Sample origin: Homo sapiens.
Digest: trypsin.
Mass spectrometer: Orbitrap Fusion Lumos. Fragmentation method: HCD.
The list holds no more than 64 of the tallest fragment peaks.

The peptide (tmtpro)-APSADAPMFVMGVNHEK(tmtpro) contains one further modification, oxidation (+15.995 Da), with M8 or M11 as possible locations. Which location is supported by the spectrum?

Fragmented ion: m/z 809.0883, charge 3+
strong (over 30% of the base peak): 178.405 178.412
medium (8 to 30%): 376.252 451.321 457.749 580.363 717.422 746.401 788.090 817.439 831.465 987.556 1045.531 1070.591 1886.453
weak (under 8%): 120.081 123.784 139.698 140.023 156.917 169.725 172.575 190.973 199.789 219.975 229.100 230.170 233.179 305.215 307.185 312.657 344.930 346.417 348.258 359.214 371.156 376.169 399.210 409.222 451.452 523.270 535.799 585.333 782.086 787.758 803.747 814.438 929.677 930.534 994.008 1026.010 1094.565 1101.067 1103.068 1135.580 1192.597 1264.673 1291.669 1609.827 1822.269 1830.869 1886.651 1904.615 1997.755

The observation of b8 at 1045.531, b9 at 1192.597 and b10 at 1291.669 is consistent with M11 and inconsistent with M8. So it is M11: (tmtpro)-APSADAPMFVM(ox)GVNHEK(tmtpro).

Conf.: 99%
Assignments:
- b6, 817.439
- b1, 376.252
- b5, 746.401
- b8, 1045.531
- y2, 580.363
- y1, 451.321
- y3, 717.422
- y6, 987.556
- y7-CH4SO, 1070.591
- y4, 831.465
- precursor-CH4SO^3+, 787.758
- PSAD internal, 371.156
- tag ion, 305.215
- Imm-F, 120.081
- a1, 348.258
- PMF internal, 376.169
- b10, 1291.669
- b9, 1192.597
- y4-NH3, 814.438
- y5, 930.534
- y3^2+, 359.214